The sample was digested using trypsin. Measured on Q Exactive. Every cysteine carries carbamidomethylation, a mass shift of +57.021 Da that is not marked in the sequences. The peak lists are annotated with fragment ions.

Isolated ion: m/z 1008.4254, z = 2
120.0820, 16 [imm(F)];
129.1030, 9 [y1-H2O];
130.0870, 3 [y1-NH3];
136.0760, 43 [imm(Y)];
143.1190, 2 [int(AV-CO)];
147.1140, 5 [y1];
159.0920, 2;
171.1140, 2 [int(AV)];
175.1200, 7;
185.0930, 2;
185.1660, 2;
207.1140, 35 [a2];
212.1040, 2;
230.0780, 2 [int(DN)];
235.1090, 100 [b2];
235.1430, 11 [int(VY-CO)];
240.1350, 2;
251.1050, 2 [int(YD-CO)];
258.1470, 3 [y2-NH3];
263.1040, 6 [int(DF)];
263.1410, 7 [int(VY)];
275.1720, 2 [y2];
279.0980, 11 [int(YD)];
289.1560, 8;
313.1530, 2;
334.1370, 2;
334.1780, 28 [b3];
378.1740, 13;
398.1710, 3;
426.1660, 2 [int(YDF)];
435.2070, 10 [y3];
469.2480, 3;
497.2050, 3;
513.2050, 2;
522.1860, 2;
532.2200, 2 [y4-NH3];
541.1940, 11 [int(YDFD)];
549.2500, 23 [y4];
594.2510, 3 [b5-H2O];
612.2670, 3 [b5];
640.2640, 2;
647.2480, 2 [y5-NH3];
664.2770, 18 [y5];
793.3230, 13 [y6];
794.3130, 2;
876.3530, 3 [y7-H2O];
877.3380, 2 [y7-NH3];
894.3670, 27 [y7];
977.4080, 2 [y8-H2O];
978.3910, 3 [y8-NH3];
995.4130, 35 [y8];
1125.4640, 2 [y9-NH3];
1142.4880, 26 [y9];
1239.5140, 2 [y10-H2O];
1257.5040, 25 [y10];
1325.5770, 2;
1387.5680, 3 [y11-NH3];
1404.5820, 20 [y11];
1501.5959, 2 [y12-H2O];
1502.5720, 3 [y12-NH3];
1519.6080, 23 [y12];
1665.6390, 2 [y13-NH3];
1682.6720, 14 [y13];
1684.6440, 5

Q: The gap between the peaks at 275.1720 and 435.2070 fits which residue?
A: A residue mass of 160.0306, that of cysteine (C) with carbamidomethylation, matches the observed gap of 160.0350.

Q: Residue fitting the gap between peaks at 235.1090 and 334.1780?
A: With a residue mass of 99.0684, valine (V) matches the gap of 99.0690.

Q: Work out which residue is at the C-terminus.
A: Lysine, K.

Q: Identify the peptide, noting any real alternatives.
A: YAVYDFDFTTEDNCQK (99%)

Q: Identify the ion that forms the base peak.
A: The ion b2 accounts for m/z 235.1090: the first 2 residues (YA), charge 1+.

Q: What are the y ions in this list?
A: y1, y2, y3, y4, y5, y6, y7, y8, y9, y10, y11, y12 and y13.

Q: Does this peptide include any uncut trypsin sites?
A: Missed sites: 0.

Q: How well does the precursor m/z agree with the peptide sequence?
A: Error in ppm: +5.3 (calculated m/z 1008.4200).